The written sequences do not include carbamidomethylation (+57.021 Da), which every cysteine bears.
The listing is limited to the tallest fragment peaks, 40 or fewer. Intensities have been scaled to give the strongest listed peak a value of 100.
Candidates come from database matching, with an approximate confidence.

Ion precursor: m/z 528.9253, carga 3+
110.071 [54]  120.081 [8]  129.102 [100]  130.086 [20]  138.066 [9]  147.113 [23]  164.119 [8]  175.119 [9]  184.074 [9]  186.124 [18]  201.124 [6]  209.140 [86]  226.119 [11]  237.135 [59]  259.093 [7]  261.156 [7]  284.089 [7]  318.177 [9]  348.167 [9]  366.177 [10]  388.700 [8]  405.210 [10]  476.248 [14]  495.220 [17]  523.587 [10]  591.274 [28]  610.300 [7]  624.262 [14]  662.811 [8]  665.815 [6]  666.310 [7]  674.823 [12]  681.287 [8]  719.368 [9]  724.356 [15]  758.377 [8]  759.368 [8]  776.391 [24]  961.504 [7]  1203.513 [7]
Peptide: HVEEEGKGKDASGNK 99%
PTMs: none; Monoisotopic mass: 1583.7540 Da; Bonds covered: 14 of 14; From protein: Phosphoglycerate kinase 1 (PGK1, P00558); Protein positions: 125-139; Protein's organism: Homo sapiens; Precursor neutral mass: 1583.754 Da; Order not shown by the fragments: none
Explained peaks: 147.113: y1; 261.156: y2; 318.177: y3; 405.210: y4; 476.248: y5; 591.274: y6; 719.368: y7; 776.391: y8; 388.700: y8 2+; 961.504: y10; 610.300: y12 2+; 674.823: y13 2+; 724.356: y14 2+; 237.135: b2; 366.177: b3; 495.220: b4; 624.262: b5; 681.287: b6; 662.811: b13 2+; 129.102: y1-H2O; 130.086: y1-NH3; 758.377: y8-H2O; 759.368: y8-NH3; 665.815: y13-H2O 2+; 666.310: y13-NH3 2+; 348.167: b3-H2O; 209.140: a2; 186.124: internal-GK; 259.093: internal-EE; 110.071: H immonium

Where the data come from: The sample was taken from Homo sapiens. Conditions of this sample: clinical group: histologically normal; time: adult; material: frontal cortex; extract: basic reversed-phase peptide fractionation; method: basic reversed-phase fractionation, LTQ Orbitrap Elite; fraction: 06. Method used for fragmentation: HCD.